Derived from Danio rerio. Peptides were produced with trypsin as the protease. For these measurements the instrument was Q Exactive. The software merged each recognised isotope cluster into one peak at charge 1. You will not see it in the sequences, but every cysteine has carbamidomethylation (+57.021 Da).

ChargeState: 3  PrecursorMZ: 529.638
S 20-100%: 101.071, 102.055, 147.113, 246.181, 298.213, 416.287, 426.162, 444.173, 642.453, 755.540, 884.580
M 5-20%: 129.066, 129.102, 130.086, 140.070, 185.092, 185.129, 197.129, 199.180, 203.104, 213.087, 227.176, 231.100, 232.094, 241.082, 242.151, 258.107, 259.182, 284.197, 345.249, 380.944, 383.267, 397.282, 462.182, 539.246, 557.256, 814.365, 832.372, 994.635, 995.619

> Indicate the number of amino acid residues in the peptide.
Its length is 15 residues.

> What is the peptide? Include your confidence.
ETSGSLQEILLAVVK
Confidence: confident, 99%

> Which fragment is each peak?
147.113 (y1), 246.181 (y2), 345.249 (y3), 416.287 (y4), 642.453 (y6), 755.540 (y7), 884.580 (y8), 231.100 (b2), 462.182 (b5), 832.372 (b8), 129.102 (y1-H2O), 130.086 (y1-NH3), 994.635 (y9-H2O), 995.619 (y9-NH3), 213.087 (b2-H2O), 444.173 (b5-H2O), 557.256 (b6-H2O), 814.365 (b8-H2O), 102.055 (a1), 203.104 (a2), 185.129 (int. LA), 199.180 (int. IL-CO), 227.176 (int. IL), 232.094 (int. SGS), 242.151 (int. LQ), 258.107 (int. QE), 284.197 (int. LAV), 298.213 (int. LLA), 383.267 (int. LAVV), 397.282 (int. LLAV), 101.071 (imm. Q)

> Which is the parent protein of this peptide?
Annexin (anxa5b, Q803A1), residues 224 to 238.

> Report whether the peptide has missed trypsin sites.
None were missed.

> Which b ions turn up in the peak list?
b2, b5 and b8.

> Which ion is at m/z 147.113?
The ion y1 gives the peak at m/z 147.113; it corresponds to the last residue (K), charge 1+.